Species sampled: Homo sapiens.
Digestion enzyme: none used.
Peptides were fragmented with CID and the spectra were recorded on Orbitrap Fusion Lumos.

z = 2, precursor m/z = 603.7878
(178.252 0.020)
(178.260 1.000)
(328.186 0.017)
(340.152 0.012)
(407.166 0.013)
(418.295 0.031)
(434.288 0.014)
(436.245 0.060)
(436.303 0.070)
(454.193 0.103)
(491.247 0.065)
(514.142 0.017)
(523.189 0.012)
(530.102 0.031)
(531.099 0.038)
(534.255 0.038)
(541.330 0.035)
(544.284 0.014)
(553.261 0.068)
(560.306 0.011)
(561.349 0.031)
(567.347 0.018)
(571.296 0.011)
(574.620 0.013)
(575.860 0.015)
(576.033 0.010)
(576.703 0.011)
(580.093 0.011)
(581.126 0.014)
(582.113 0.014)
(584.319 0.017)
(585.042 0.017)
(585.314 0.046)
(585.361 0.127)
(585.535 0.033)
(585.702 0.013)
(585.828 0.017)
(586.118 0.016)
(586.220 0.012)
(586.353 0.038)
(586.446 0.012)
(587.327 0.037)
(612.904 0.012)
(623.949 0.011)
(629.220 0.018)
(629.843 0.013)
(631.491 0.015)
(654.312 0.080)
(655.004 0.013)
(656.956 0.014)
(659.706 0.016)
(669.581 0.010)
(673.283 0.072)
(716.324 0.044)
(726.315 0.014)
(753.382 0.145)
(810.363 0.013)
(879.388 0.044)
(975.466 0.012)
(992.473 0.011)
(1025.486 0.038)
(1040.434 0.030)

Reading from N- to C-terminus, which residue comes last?
Tyrosine, symbol Y.

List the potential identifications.
DVIYYVNGTY
Match confidence: very high, 99%

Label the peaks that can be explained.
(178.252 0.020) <n/a>
(178.260 1.000) <n/a>
(328.186 0.017) <b3>
(340.152 0.012) <y3>
(407.166 0.013) <n/a>
(418.295 0.031) <n/a>
(434.288 0.014) <n/a>
(436.245 0.060) <n/a>
(436.303 0.070) <n/a>
(454.193 0.103) <y4>
(491.247 0.065) <b4>
(514.142 0.017) <n/a>
(523.189 0.012) <n/a>
(530.102 0.031) <n/a>
(531.099 0.038) <n/a>
(534.255 0.038) <n/a>
(541.330 0.035) <n/a>
(544.284 0.014) <n/a>
(553.261 0.068) <y5>
(560.306 0.011) <n/a>
(561.349 0.031) <n/a>
(567.347 0.018) <n/a>
(571.296 0.011) <n/a>
(574.620 0.013) <n/a>
(575.860 0.015) <n/a>
(576.033 0.010) <n/a>
(576.703 0.011) <n/a>
(580.093 0.011) <n/a>
(581.126 0.014) <n/a>
(582.113 0.014) <n/a>
(584.319 0.017) <n/a>
(585.042 0.017) <n/a>
(585.314 0.046) <n/a>
(585.361 0.127) <n/a>
(585.535 0.033) <n/a>
(585.702 0.013) <n/a>
(585.828 0.017) <n/a>
(586.118 0.016) <n/a>
(586.220 0.012) <n/a>
(586.353 0.038) <n/a>
(586.446 0.012) <n/a>
(587.327 0.037) <n/a>
(612.904 0.012) <n/a>
(623.949 0.011) <n/a>
(629.220 0.018) <n/a>
(629.843 0.013) <n/a>
(631.491 0.015) <n/a>
(654.312 0.080) <b5>
(655.004 0.013) <n/a>
(656.956 0.014) <n/a>
(659.706 0.016) <n/a>
(669.581 0.010) <n/a>
(673.283 0.072) <n/a>
(716.324 0.044) <y6>
(726.315 0.014) <n/a>
(753.382 0.145) <b6>
(810.363 0.013) <n/a>
(879.388 0.044) <y7>
(975.466 0.012) <n/a>
(992.473 0.011) <y8>
(1025.486 0.038) <b9>
(1040.434 0.030) <n/a>

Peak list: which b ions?
b3, b4, b5, b6 and b9.